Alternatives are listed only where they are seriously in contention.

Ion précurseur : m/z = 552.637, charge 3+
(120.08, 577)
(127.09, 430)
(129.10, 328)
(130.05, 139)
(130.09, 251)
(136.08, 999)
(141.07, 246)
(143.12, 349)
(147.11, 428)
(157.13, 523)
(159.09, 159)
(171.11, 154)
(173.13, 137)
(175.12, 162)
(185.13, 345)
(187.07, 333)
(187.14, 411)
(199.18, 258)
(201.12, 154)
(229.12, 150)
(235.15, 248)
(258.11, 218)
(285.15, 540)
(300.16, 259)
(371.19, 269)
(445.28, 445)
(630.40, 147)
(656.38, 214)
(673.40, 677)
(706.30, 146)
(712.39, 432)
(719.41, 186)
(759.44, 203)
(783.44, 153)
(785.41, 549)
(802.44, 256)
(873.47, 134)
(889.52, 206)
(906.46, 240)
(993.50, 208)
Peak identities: y1 147.11, y5 445.28, y7 673.40, y8 802.44, y9 873.47, b2 185.13, b4 371.19, b7 712.39, b8 783.44, y1-H2O 129.10, y1-NH3 130.09, y7-NH3 656.38, y8-NH3 785.41, a2 157.13, internal-AGE 258.11, internal-GEL 300.16
Interpretation: LAGELLDAAEGK(+43.01)GAAVK - strong, 90%
Elemental formula: C71H122N20O25
Calculated monoisotopic mass: 1654.8890 Da
Intensity explained: 45%
Protein: Small ribosomal subunit protein uS7 (rpsG, Q9HWD1)
Position in protein: 120-136
Species: Pseudomonas aeruginosa
Measured neutral mass: 1654.889 Da
Residues whose order the peaks leave open: L1-A2, G3-E4, L5-D7, G11-K12, G13-V16

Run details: Species sampled: Pseudomonas aeruginosa BWHPSA046. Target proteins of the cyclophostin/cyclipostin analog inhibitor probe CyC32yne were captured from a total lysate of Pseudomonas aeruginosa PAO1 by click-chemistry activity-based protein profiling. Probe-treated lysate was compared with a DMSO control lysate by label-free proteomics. The sample: strain: PAO1; material: total cell lysate; extract: streptavidin enrichment of desthiobiotin-clicked proteins. The protease here was trypsin. The mass spectrometer used for acquisition was Q Exactive Plus. Charge deconvolution was applied to those fragments whose charge was readable.